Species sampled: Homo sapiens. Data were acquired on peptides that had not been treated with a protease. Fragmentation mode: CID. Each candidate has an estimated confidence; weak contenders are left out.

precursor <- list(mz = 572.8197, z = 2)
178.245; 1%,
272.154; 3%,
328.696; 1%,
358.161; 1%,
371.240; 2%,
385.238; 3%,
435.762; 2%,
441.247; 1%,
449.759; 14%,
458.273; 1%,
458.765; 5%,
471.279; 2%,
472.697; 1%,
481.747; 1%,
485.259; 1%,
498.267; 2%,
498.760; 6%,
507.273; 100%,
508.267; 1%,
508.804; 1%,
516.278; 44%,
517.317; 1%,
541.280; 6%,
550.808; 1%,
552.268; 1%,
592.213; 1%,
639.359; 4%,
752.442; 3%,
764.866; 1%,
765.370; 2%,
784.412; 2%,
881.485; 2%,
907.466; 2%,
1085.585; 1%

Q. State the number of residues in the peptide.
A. 9 residues long.

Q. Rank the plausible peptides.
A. RRTEIIEDL (99%)

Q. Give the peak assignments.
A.
272.154 b4^2
328.696 b5^2 +I
385.238 b6^2 +I
449.759 b7^2 +E
507.273 b8^2 +D
358.161 y3-H2O
639.359 b5-NH3
752.442 b6-NH3
881.485 b7-NH3
441.247 b7-NH3^2
498.267 b8-H2O^2
498.760 b8-NH3^2
485.259 int. EIIE

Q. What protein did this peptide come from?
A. Transportin-3 (TNPO3, Q9Y5L0), residues 165 to 173.

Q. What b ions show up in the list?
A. b4, b5, b6, b7 and b8.

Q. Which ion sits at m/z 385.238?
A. Ion b6^2 is the peak at m/z 385.238: the first 6 residues (RRTEII), charge 2+.